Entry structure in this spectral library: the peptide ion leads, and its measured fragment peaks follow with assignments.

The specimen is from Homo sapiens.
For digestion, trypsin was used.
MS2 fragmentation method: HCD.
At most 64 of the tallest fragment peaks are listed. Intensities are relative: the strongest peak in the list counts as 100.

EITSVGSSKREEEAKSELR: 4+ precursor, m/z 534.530
129.066/6
129.102/38
130.086/8
136.075/5
147.113/14
158.092/4 [y1-NH3]
159.113/26 [int(SV-CO)]
161.092/14 [int(TS-CO)]
170.117/6
171.076/9 [int(TS-H2O)]
175.119/26 [y1]
185.165/9
187.108/10 [int(SV)]
189.087/15 [int(TS)]
197.128/34
213.159/5
215.139/53 [a2]
222.655/5
230.150/6
243.134/7 [b2]
251.150/6
258.145/5
270.145/7
287.177/11
288.203/28 [y2]
294.148/5
326.171/12 [b3-H2O]
352.209/9 [y6²⁺]
371.185/7
377.182/12
395.191/7
411.220/5
460.230/6
502.798/65
504.276/29 [y4]
516.935/5 [y13³⁺]
529.941/9
553.774/5
562.963/8
568.967/23 [y15³⁺]
597.978/15 [y16³⁺]
604.304/9
624.323/6
631.657/14 [y17³⁺]
632.375/10 [y5]
645.330/5
662.362/16
703.411/7 [y6]
731.386/12 [y12²⁺]
741.362/6
747.450/15
774.901/15 [y13²⁺]
775.450/17
794.900/11 [y14-NH3²⁺]
803.412/100 [y14²⁺]
830.489/6
832.451/6 [y7]
844.441/5 [y15-NH3²⁺]
852.947/23 [y15²⁺]
858.483/6
882.391/4
896.462/9 [y16²⁺]
903.423/8
974.459/5
Conf.: secure

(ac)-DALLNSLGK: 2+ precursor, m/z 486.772
120.081/9
129.103/8 [y1-H2O]
130.051/2 [a1]
130.087/3 [y1-NH3]
147.113/5 [y1]
157.134/16 [int(AL-CO)]
158.046/4 [b1]
171.150/1
177.005/1
183.076/6
185.129/7 [int(AL)]
186.125/5 [y2-H2O]
187.145/11
199.181/6 [int(LL-CO)]
201.088/2 [a2]
201.124/1 [int(SL)]
202.083/3 [int(NS)]
204.135/23 [y2]
204.152/1
211.071/6 [b2-H2O]
213.993/1
215.140/1
227.066/1
227.176/3 [int(LL)]
228.135/4 [int(LN)]
229.061/2
229.082/32 [b2]
245.077/2
255.020/5
296.161/12
297.158/10 [int(LNS-H2O)]
300.155/1
305.129/3
314.170/11 [a3]
315.167/13 [int(LNS)]
317.219/7 [y3]
324.156/4 [b3-H2O]
342.167/21 [b3]
372.188/1 [int(NSLG)]
382.246/1
400.252/1
404.251/15 [y4]
410.242/4
455.250/3 [b4]
455.969/3
464.958/2
465.963/2
468.190/6
496.994/5
500.285/1 [y5-H2O]
501.268/6 [y5-NH3]
518.294/43 [y5]
526.347/1
529.266/1
530.327/5
587.840/4
614.355/6 [y6-NH3]
615.259/4
623.358/19
627.383/1
631.379/100 [y6]
744.463/18 [y7]
774.458/1
815.509/5
Conf.: secure

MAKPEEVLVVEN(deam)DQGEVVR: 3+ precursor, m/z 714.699
151.138/13
155.127/8
159.077/7
159.091/15
159.112/23
171.113/15
171.149/7
175.118/24 [y1]
181.139/14
183.113/7
183.149/6
185.127/7
185.165/21 [int(VL-CO)]
187.107/8
201.123/22 [int(EV-CO)]
213.160/13 [int(VL)]
217.082/12 [int(EN(deam)-CO)]
227.103/6 [int(PE)]
228.135/8
229.118/14 [int(EV)]
235.119/9
245.077/19 [int(EN(deam))]
274.187/7 [y2]
356.146/21 [int(PEE)]
373.231/15
376.116/9
393.198/7 [b7²⁺]
455.216/8 [int(PEEV)]
502.283/7
559.317/27 [y5]
568.298/25 [int(PEEVL)]
610.279/15
633.317/14
667.361/6 [int(PEEVLV)]
670.353/17 [y6-NH3]
686.317/19 [b6]
687.380/65 [y6]
692.317/6
696.395/16
709.343/20
748.341/27
785.386/59 [b7]
799.397/7
802.403/35 [y7]
809.301/14
810.315/8
844.430/7
847.411/21
849.399/6
898.470/74 [b8]
915.458/8
917.431/100 [y8]
938.355/20
942.451/8
995.416/13
997.544/39 [b9]
1017.503/6
1028.468/8 [y9-H2O]
1029.499/16
1046.470/71 [y9]
1124.443/27
1127.529/6 [y10-H2O]
1145.544/44 [y10]
1158.582/6
Conf.: secure